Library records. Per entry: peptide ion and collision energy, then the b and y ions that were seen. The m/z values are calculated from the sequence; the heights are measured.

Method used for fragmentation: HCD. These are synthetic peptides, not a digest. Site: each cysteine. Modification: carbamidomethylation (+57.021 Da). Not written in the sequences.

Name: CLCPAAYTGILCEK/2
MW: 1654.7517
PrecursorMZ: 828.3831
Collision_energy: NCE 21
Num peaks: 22
147.113 2 y1
274.122 28 b2
276.155 2 y2
434.153 76 b3
436.186 7 y3
531.205 1 b4
549.270 8 y4
602.242 5 b5
611.810 6 y11++
673.280 11 b6
691.826 58 y12++
719.376 8 y6
820.423 15 y7
836.343 8 b7
937.391 3 b8
983.487 19 y8
1054.524 10 y9
1107.496 4 b10
1125.561 3 y10
1220.580 2 b11
1222.614 100 y11
1382.644 21 y12

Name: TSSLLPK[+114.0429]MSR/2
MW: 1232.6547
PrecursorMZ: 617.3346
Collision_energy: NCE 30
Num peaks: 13
175.119 5 y1
189.087 4 b2
276.119 5 b3
366.695 22 y5++
389.203 8 b4
393.191 2 y3
423.237 6 y6++
502.287 4 b5
635.329 2 y4
732.382 100 y5
845.466 24 y6
958.550 7 y7
1045.582 12 y8

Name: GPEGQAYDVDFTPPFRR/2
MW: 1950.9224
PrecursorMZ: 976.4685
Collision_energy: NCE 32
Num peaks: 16
155.081 27 b2
175.119 82 y1
284.124 36 b3
341.146 18 b4
469.204 27 b5
540.241 27 b6
567.806 55 y9++
672.394 55 y5
703.305 18 b7
742.370 9 y12++
818.332 55 b8
834.910 73 y14++
899.431 18 y15++
920.510 100 y7
1032.427 36 b10
1134.605 45 y9

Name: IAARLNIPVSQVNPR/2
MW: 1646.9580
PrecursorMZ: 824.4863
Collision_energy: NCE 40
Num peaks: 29
175.119 53 y1
185.128 36 b2
256.166 7 b3
272.172 42 y2
376.742 4 b7++
386.215 8 y3
412.267 26 b4
425.269 12 b8++
448.751 1 y8++
474.803 2 b9++
485.283 6 y4
518.319 1 b10++
525.351 3 b5
613.342 5 y5
639.394 27 b6
696.907 3 y12++
700.374 12 y6
732.426 3 y13++
752.478 40 b7
799.442 6 y7
849.531 2 b8
896.495 100 y8
948.599 11 b9
1009.579 15 y9
1123.622 21 y10
1163.690 12 b11
1236.706 19 y11
1262.758 4 b12
1376.801 11 b13

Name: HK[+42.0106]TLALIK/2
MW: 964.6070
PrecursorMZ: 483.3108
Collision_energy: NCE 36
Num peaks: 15
147.113 60 y1
260.197 26 y2
261.655 5 b4++
297.174 3 b5++
308.172 68 b2
373.281 6 y3
409.219 15 b3
444.318 5 y4
522.303 29 b4
557.402 3 y5
593.341 100 b5
658.450 12 y6
706.425 56 b6
819.509 4 b7
828.555 9 y7

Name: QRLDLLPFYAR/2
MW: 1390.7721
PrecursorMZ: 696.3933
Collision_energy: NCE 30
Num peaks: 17
175.119 52 y1
285.167 24 b2
398.251 4 b3
418.753 10 b7++
513.278 100 b4
609.338 10 b10++
626.362 11 b5
632.364 3 y10++
653.341 63 y5
739.446 53 b6
766.425 22 y6
879.509 97 y7
983.567 26 b8
994.536 23 y8
1107.620 57 y9
1146.631 13 b9
1217.668 32 b10

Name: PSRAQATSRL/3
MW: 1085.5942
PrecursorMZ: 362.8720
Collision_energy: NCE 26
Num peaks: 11
270.648 5 b5++
306.167 2 b6++
375.235 5 y3
412.230 1 b4
451.762 5 y8++
476.283 10 y4
495.278 100 y9++
540.289 3 b5
547.320 8 y5
611.326 1 b6
746.416 1 y7

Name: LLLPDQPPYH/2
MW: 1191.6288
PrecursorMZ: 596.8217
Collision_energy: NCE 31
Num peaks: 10
156.077 11 y1
227.175 100 b2
416.193 13 y3
427.196 35 y7++
483.738 17 y8++
513.246 75 y4
641.304 9 y5
756.331 11 y6
853.384 86 y7
966.468 18 y8

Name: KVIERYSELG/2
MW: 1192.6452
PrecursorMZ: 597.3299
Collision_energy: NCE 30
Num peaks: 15
189.123 17 y2
228.171 13 b2
341.255 4 b3
438.751 3 b7++
470.297 3 b4
503.272 35 b8++
559.814 46 b9++
626.398 3 b5
724.362 7 y6
789.462 3 b6
853.405 20 y7
876.494 4 b7
966.489 100 y8
1005.536 22 b8
1065.557 54 y9

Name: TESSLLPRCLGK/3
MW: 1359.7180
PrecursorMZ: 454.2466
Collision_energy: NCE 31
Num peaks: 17
147.113 7 y1
204.134 9 y2
231.098 29 b2
317.218 1 y3
318.130 2 b3
365.705 20 y6++
422.247 17 y7++
477.249 3 y4
478.789 12 y8++
522.305 16 y9++
565.821 77 y10++
630.342 12 y11++
633.350 3 y5
730.403 100 y6
843.487 21 y7
956.571 7 y8
1043.603 2 y9

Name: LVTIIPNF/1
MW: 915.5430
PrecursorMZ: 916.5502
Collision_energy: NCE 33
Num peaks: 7
213.160 22 b2
280.129 20 y2
314.207 78 b3
377.182 100 y3
427.292 47 b4
490.266 15 y4
540.376 4 b5